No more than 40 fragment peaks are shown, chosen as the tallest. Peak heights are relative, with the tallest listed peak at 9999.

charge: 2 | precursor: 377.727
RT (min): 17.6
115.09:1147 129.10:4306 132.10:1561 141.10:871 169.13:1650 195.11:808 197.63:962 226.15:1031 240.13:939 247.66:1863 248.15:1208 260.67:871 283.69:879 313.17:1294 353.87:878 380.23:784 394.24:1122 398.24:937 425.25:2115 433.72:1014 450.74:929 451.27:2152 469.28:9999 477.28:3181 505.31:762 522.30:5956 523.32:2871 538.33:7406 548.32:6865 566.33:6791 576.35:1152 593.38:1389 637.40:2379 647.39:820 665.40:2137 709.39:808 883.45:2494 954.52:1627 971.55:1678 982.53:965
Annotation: 226.15 is b2 +PK | 398.24 is b4 +AT | 248.15 is b5++ +P | 665.40 is b7 +VA | 380.23 is b4-H2O | 477.28 is b5-H2O | 576.35 is b6-H2O | 647.39 is b7-H2O | 637.40 is a7
Match: PKATPVAA
Match confidence: 0.65
Neutral mass: 753.439 Da

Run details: Origin (species): Homo sapiens. Experimental condition: material: primary tumor tissue (large intestine); clinical group: mucinous adenocarcinoma; extract: HLA class I peptides (W6/32 immunoprecipitation). Protease treatment was omitted before the peptides were measured. The instrument used was Orbitrap Ascend.